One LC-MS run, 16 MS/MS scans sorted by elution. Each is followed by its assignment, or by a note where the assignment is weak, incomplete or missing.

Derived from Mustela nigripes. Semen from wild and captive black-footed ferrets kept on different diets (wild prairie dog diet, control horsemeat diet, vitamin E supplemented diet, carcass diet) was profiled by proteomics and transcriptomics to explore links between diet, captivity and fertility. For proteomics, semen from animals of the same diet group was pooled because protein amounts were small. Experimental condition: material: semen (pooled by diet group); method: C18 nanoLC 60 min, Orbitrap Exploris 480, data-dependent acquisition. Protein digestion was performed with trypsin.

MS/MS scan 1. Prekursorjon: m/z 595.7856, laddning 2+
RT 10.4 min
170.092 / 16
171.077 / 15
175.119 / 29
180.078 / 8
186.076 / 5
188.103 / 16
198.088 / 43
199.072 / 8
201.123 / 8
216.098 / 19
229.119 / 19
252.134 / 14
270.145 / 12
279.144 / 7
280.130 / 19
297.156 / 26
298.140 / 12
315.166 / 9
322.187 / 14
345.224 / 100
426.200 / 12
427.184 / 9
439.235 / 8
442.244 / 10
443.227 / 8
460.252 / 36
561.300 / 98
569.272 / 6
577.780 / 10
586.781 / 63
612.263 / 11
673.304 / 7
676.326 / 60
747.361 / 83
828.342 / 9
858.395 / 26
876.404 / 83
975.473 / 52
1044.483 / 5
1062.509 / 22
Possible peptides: {"QSVEADTN(deam)GLR": 0.99}
Calculated monoisotopic mass: 1189.5575 Da
Fragment ions:
345.224 → y3
561.300 → y5
747.361 → y7
876.404 → y8
586.781 → parent-H2O²⁺
676.326 → y6
975.473 → y9
198.088 → b2-H2O
460.252 → y4
175.119 → y1
297.156 → b3-H2O
858.395 → y8-H2O
1062.509 → y10
216.098 → b2
229.119 → VE internal
188.103 → a2
298.140 → b3-NH3
426.200 → b4-H2O
612.263 → b6-H2O
442.244 → y4-H2O
315.166 → b3
828.342 → b8-H2O
427.184 → b4-NH3
199.072 → b2-NH3
201.123 → VE-CO internal
443.227 → y4-NH3

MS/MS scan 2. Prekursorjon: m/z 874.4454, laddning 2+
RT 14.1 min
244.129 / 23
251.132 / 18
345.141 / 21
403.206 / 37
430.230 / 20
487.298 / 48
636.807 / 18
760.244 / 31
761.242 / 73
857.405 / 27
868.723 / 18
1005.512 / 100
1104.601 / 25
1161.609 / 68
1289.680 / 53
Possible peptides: {"AASDLQGVGTSAMAPSRK isolated at M+1": 0.90}
Calculated monoisotopic mass: 1745.8730 Da
Fragment ions:
1005.512 → y10
1161.609 → y12
1289.680 → y13
487.298 → y4
1104.601 → y11
345.141 → b4

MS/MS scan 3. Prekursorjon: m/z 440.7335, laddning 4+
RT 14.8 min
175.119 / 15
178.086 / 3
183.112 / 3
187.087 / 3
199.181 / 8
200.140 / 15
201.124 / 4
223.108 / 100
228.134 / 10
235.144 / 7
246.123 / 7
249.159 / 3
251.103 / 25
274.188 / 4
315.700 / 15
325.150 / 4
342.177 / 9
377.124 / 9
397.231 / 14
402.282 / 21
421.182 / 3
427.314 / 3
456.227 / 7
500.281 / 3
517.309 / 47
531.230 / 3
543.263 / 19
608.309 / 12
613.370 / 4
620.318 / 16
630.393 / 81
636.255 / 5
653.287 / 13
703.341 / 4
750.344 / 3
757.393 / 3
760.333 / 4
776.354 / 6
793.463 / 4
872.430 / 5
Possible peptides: {"LLQPGEHIDTISGSHR": 0.90}
Calculated monoisotopic mass: 1758.9013 Da; Source protein: Zymogen granule protein 16 homolog B (ZG16B, A0A8U0SUI6)
Fragment ions:
543.263 → y5
175.119 → y1
199.181 → a2
456.227 → y4
872.430 → y8
703.341 → y13²⁺
757.393 → y7

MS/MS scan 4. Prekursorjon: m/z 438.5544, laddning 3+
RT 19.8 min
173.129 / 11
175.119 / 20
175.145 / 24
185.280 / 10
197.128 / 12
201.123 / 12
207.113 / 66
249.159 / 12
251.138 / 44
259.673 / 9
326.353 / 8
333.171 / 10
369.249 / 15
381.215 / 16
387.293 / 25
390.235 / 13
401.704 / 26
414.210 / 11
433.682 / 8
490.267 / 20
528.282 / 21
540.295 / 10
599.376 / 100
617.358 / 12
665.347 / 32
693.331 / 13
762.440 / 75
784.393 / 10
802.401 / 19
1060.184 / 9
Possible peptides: {"AYYLHHFSFK isolated at M+1": 0.85}
Calculated monoisotopic mass: 1311.6400 Da; Source protein: NAD(P)(+)--arginine ADP-ribosyltransferase (ART1, M3YG52)
Fragment ions:
207.113 → a2
665.347 → y5
401.704 → y6²⁺
528.282 → y4
802.401 → y6
381.215 → y3
784.393 → y6-H2O
333.171 → y5²⁺

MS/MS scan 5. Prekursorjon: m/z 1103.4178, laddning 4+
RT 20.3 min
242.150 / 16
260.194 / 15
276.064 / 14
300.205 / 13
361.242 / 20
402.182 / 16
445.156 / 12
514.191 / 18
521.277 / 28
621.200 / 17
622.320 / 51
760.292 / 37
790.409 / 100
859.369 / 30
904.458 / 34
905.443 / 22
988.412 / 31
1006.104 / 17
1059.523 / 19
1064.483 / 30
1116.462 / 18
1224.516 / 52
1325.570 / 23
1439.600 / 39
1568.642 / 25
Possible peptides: {"AAVC(cam)GN(deam)GEVEQGEQC(cam)DC(cam)GSAEDC(cam)ETQENTC(cam)C(cam)NPATC(cam)TLK": 0.85}
Calculated monoisotopic mass: 4409.6488 Da; Source protein: Disintegrin and metalloproteinase domain-containing protein 2 (ADAM2, A0A8U0NW55)
Fragment ions:
790.409 → y7
1224.516 → y10
622.320 → y5
1439.600 → y12
760.292 → b8
904.458 → y8
988.412 → b10
1064.483 → y9
859.369 → b9
521.277 → y4
1568.642 → y13
1325.570 → y11
361.242 → y3
1116.462 → b11
402.182 → b4
242.150 → b3
260.194 → y2
276.064 → C(cam)D internal

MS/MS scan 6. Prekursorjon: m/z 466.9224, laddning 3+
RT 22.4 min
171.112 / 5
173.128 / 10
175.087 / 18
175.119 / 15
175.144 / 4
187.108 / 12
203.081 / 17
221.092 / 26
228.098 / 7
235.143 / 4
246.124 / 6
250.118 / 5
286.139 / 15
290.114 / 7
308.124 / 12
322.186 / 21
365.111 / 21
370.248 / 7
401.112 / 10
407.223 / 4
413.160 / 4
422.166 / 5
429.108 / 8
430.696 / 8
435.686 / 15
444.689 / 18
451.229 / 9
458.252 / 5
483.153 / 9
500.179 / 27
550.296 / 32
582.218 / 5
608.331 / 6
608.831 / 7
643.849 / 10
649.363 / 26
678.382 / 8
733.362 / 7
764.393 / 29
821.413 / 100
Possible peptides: {"LSVTLNYREFR isolated at M+1": 0.45}
Fragment ions:
322.186 → y2
175.119 → y1
173.128 → a2
451.229 → y3

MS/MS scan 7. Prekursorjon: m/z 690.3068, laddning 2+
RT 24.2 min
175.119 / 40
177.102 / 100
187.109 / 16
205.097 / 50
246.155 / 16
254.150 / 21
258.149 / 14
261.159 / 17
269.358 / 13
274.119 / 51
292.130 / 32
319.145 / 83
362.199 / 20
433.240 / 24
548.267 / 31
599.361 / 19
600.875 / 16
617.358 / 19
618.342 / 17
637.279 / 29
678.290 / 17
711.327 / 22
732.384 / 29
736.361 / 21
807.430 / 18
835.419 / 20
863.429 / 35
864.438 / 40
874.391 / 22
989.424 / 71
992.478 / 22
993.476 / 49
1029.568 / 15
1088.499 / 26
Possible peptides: {"GFSVDYYN(deam)ATNK": 0.99}
Calculated monoisotopic mass: 1378.6041 Da; Source protein: A-kinase anchor protein 3 isoform X1 (AKAP3, A0A8U0NL32)
Fragment ions:
177.102 → a2
989.424 → y8
274.119 → b3-H2O
205.097 → b2
292.130 → b3
548.267 → y5
1088.499 → y9
433.240 → y4
711.327 → y6
874.391 → y7
362.199 → y3
261.159 → y2
187.109 → SV internal

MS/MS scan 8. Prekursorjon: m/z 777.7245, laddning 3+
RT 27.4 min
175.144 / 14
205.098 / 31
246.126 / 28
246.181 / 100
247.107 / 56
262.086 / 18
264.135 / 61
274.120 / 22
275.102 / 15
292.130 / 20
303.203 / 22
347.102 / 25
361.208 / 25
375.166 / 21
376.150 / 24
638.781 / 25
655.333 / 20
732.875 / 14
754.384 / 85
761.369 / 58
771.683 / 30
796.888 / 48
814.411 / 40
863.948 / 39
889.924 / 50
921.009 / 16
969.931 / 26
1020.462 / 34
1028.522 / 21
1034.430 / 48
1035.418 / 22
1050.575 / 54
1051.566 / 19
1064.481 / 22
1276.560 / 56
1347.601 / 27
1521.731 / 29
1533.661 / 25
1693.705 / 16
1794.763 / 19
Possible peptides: {"FGASEIVYGNDKPAKPPQQER": 0.90}
Calculated monoisotopic mass: 2330.1655 Da; Source protein: Acrosin (ACR, M3XRX2)
Fragment ions:
754.384 → y6
1050.575 → y9
814.411 → y14²⁺
863.948 → y15²⁺
205.098 → b2
1028.522 → y18²⁺
732.875 → y13²⁺

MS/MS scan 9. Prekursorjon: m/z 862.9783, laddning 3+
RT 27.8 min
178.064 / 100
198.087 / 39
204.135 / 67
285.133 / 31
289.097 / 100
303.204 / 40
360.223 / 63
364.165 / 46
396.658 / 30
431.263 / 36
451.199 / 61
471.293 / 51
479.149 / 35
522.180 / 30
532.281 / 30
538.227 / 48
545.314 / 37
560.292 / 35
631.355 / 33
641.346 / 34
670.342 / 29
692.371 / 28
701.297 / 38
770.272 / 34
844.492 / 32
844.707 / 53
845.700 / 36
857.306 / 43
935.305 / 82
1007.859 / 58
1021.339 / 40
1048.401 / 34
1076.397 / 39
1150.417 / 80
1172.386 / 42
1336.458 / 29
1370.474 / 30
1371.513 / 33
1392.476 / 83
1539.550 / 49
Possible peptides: {"C(cam)QFHSDC(cam)IFGYEC(cam)C(cam)YSSC(cam)GK with a sodium ion in place of a proton (+21.982 Da) (unlocalised)": 0.90}
Source protein: WAP domain-containing protein (M3Z1Q0)
Fragment ions:
289.097 → b2
1392.476 → y11
935.305 → b7
204.135 → y2
451.199 → y4
1007.859 → y16²⁺
1539.550 → y12
538.227 → y5
364.165 → y3
857.306 → parent-NH3³⁺
1172.386 → y9
1021.339 → y8
1076.397 → y17²⁺
701.297 → y6
770.272 → y12²⁺
1048.401 → b8

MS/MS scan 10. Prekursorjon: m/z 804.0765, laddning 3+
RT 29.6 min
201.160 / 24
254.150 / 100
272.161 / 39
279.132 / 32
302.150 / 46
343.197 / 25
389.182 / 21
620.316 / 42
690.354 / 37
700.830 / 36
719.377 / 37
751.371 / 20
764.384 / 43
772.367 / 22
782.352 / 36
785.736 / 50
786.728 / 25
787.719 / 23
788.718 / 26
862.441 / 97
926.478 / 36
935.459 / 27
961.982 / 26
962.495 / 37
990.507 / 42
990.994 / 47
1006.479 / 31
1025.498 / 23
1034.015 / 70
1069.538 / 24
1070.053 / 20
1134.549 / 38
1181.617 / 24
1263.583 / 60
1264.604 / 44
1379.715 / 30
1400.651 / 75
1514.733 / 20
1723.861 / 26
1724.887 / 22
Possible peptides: {"ASLASGAGAPLIHEQASEVGPGFSR isolated at M+1": 0.99}
Calculated monoisotopic mass: 2408.2084 Da; Source protein: IQ domain-containing protein N (IQCN, A0A8U0S9D6)
Fragment ions:
254.150 → b3-H2O
862.441 → y16²⁺
1400.651 → y13
1034.015 → y21²⁺
1263.583 → y12
302.150 → y6-NH3²⁺
990.507 → y20²⁺
620.316 → y6
272.161 → b3
1134.549 → y11
719.377 → y7
700.830 → y13²⁺
926.478 → y18²⁺
1006.479 → y10
935.459 → y9
1723.861 → y16
961.982 → y19²⁺
343.197 → b4
1069.538 → y22²⁺
1025.498 → y21-NH3²⁺
389.182 → PGFS internal

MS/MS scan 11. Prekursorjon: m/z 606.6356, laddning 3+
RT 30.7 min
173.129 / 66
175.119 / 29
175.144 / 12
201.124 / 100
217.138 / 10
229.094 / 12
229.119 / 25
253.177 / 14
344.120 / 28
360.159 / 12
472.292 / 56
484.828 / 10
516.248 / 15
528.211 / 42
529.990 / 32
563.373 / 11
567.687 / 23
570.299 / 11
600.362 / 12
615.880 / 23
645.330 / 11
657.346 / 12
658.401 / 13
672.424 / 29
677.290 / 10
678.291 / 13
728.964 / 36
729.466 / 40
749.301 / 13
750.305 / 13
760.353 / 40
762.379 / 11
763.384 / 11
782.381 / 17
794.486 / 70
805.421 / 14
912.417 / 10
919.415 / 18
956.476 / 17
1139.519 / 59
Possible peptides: {"KFPDMIEPVDENNIR isolated at M+1": 0.70}
Fragment ions:
760.353 → y6
175.119 → y1
956.476 → y8
645.330 → y5

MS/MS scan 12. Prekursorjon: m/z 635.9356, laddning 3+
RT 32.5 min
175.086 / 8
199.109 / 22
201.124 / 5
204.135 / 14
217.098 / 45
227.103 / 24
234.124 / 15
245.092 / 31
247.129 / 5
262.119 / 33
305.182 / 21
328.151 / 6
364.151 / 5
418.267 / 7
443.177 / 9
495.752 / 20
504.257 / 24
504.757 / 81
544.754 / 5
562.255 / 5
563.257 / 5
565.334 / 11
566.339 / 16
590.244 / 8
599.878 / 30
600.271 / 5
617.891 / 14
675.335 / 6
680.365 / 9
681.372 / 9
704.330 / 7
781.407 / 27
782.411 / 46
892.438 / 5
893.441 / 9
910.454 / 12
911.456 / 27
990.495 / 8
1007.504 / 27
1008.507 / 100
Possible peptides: {"HC(cam)QGKDLSDWVDGC(cam)DL isolated at M+1": 0.50}
Fragment ions:
247.129 → y2

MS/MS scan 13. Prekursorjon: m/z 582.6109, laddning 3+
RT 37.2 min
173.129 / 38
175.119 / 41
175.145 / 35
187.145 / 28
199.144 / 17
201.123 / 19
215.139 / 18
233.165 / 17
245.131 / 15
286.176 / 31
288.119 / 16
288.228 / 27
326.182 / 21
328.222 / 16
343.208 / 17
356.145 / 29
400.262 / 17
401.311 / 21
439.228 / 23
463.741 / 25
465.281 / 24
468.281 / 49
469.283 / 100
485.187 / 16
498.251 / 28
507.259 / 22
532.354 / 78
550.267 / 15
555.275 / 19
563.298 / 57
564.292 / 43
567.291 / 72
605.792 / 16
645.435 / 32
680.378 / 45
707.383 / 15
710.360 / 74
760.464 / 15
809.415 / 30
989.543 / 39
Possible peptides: {"TADFQC(cam)VNVFGYPAR isolated at M+1": 0.90}
Calculated monoisotopic mass: 1743.8039 Da
Fragment ions:
710.360 → y6
563.298 → y5
175.119 → y1
326.182 → y3-NH3
343.208 → y3
288.119 → b3
245.131 → y4-NH3²⁺

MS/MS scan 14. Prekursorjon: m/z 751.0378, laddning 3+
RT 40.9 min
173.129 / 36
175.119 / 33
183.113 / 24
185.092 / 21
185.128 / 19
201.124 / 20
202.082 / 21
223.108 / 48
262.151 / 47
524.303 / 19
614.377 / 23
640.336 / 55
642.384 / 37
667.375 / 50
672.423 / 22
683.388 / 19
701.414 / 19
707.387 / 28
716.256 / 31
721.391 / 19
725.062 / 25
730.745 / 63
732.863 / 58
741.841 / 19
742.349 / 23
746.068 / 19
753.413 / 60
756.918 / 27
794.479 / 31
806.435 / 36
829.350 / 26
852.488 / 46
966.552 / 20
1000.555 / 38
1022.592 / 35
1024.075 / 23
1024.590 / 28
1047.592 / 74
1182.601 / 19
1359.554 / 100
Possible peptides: {"AAPTGDTEDLPC(cam)GLVLSSVGYK isolated at M+1": 0.60}
Fragment ions:
753.413 → y7
640.336 → y6
852.488 → y8
1022.592 → y10
1182.601 → y11

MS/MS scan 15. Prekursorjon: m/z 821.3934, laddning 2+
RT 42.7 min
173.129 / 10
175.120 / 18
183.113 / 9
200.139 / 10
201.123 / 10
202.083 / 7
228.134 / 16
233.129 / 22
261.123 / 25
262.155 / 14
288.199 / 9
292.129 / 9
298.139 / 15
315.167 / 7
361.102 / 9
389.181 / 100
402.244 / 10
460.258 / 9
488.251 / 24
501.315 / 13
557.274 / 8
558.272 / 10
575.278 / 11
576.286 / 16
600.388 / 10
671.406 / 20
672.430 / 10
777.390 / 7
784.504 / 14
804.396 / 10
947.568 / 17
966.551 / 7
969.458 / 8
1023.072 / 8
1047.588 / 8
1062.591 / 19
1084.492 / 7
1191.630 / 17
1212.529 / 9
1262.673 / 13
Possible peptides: {"MSC(cam)AEDYLAVVLNR isolated at M+1": 0.99}
Calculated monoisotopic mass: 1639.7698 Da; Source protein: Albumin (ALB, M3YD14)
Fragment ions:
1062.591 → y9
175.120 → y1
947.568 → y8
1191.630 → y10
784.504 → y7
1262.673 → y11
501.315 → y4
402.244 → y3
600.388 → y5
361.102 → b3-H2O

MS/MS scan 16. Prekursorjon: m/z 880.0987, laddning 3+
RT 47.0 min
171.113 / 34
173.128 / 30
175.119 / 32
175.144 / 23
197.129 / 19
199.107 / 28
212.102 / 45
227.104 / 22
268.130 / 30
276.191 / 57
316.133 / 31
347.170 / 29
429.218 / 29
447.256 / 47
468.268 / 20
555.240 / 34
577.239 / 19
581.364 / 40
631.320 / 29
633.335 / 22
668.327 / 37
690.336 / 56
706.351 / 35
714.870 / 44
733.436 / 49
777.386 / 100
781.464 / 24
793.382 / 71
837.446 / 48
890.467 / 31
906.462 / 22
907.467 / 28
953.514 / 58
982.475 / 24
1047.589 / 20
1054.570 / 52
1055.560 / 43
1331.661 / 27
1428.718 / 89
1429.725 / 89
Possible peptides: {"FNPM(ox)AIYENLPGGYTGYGLFQIR isolated at M+1": 0.85}
Calculated monoisotopic mass: 2636.2733 Da; Source protein: Lysozyme-like protein 4 isoform X1 (LYZL4, A0A8U0SWC1)
Fragment ions:
1429.725 → y13+i
1428.718 → y13
953.514 → y8
690.336 → b6
1054.570 → y9
733.436 → y6
212.102 → PGG internal
714.870 → y13²⁺
706.351 → y13-NH3²⁺
175.119 → y1
316.133 → PM(ox)A internal
429.218 → PM(ox)AI internal
1331.661 → y12
577.239 → b5